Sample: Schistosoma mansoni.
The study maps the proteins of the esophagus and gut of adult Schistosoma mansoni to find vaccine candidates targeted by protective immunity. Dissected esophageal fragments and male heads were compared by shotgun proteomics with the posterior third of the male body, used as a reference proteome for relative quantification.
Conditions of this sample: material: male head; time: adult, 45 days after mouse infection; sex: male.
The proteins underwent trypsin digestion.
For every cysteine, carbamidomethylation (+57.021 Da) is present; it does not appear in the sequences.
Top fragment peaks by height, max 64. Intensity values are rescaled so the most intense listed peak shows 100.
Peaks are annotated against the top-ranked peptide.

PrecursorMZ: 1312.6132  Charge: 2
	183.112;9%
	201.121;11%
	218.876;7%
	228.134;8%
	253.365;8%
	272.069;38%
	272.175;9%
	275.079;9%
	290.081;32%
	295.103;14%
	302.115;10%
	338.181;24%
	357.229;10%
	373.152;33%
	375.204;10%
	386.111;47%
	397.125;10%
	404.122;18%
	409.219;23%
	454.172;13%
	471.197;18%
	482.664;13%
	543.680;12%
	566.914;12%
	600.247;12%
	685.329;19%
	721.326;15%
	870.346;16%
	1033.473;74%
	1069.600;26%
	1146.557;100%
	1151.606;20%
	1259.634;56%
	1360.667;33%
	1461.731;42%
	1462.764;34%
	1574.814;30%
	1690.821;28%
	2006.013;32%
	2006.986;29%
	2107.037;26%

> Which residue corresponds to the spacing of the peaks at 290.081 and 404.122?
A gap of 114.041 fits asparagine (N), residue mass 114.043.

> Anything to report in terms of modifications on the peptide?
None.

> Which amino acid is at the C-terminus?
R, arginine.

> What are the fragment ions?
183.11,internal LS-H2O
201.12,internal LS
228.13,internal NI
272.07,b2-H2O
275.08,internal CN
290.08,b2
386.11,b3-H2O
404.12,b3
409.22,y3
600.25,b5-H2O
685.33,y5
1033.47,y8
1146.56,y9
1259.63,y10
1360.67,y11
1461.73,y12
1574.81,y13
2006.99,y17

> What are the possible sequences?
ECNITSETDLTTLLSNFFESFR, 99%

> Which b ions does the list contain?
b2 and b3.

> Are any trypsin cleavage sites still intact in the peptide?
None were missed.

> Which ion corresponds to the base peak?
The peak at m/z 1146.557 comes from y9, that is, the last 9 residues (LSNFFESFR), charge 1+.

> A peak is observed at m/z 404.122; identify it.
The peak at m/z 404.122 is b3: the first 3 residues (ECN), charge 1+.